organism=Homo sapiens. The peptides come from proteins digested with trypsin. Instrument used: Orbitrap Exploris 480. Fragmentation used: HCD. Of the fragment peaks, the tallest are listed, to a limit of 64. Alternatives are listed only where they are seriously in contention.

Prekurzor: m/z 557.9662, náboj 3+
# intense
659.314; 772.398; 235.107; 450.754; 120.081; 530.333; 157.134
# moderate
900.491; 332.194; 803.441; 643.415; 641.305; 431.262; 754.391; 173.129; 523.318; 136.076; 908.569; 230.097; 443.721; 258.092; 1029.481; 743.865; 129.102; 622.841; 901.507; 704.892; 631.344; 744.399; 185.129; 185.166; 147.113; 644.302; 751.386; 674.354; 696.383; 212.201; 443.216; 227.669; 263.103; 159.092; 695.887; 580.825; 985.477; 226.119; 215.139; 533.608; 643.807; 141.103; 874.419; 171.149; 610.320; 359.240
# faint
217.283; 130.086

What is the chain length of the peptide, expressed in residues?
It contains 14 residues.

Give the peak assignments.
y1 +K at 147.11; y3 +AN at 332.19; y4 +V at 431.26; y5 +V at 530.33; y6 +I at 643.42; y7 +C(cam) at 803.44; y8 +P at 900.49; y8²⁺ at 450.75; b5 at 659.31; b6 +I at 772.40; b8 +PC(cam) at 1029.48; y1-H2O at 129.10; y1-NH3 at 130.09; b5-H2O at 641.31; b6-H2O at 754.39; int PC(cam)-CO at 230.10; int PC(cam) at 258.09; Imm-F at 120.08

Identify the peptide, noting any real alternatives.
EFRPEIPC(cam)IVVANK
Match confidence: 99%

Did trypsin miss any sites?
None.

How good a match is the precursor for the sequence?
Expected m/z 557.9677; deviation -2.8 ppm.

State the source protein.
Rab-like protein 2A (RABL2A, Q9UBK7), residues 121 to 134; it is shared, with other genes numbering 1.